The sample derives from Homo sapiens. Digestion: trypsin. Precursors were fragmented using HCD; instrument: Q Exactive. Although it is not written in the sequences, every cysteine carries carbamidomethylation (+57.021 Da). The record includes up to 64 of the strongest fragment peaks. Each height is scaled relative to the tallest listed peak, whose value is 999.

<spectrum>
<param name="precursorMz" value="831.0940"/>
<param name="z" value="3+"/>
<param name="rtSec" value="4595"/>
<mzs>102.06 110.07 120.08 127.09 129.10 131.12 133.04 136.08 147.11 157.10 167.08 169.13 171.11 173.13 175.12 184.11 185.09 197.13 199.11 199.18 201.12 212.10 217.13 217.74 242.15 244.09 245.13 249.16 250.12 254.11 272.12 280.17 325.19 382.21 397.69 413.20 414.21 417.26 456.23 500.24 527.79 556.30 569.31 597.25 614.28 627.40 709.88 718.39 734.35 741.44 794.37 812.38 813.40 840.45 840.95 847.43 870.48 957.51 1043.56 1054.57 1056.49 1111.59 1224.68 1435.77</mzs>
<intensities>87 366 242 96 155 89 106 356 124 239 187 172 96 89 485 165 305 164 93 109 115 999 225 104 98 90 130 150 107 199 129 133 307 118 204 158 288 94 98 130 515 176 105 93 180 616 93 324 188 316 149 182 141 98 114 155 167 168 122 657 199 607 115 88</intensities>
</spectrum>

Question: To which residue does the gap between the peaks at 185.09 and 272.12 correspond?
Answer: The spacing of 87.03 matches serine (S), whose residue mass is 87.03.

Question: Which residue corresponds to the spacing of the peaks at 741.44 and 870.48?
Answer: The separation is 129.04, consistent with glutamate (E) at residue mass 129.04.

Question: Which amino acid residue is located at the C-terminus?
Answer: The residue is arginine (R).

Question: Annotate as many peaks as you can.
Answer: E immonium 102.06, F immonium 120.08, a2+ 157.10, b2-H2O+ 167.08, internal LG 171.11, internal SL-CO 173.13, y1+ 175.12, internal NP-CO 184.11, b2+ 185.09, internal PT 199.11, internal SL 201.12, internal NP 212.10, internal PF-CO 217.13, internal EN 244.09, internal PF 245.13, b3-H2O+ 254.11, b3+ 272.12, internal PNL 325.19, internal PNLG 382.21, internal PSLD 413.20, y2+ 417.26, internal PFPN 456.23, b5+ 500.24, y8++ 527.79, y9++ 556.30, internal PFPNL 569.31, b6-NH3+ 597.25, b6+ 614.28, y4+ 627.40, y12-NH3++ 709.88, y12++ 718.39, y5+ 741.44, b8-H2O+ 794.37, b8+ 812.38, y14++ 840.45, y14++ 13C 840.95, y6+ 870.48, y7+ 957.51, y8+ 1054.57, y9+ 1111.59, y10+ 1224.68, y12+ 1435.77

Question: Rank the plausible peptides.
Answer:
1) SPSLDNPTPFPNLGPSENPLK(gg)R, 99%

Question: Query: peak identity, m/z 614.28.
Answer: You are looking at b6+ at m/z 614.28, which corresponds to the first 6 residues (SPSLDN), charge 1+.

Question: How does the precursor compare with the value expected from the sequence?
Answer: Theoretical m/z 831.0907; mass error +4.0 ppm.

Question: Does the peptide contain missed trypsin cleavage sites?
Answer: It has none.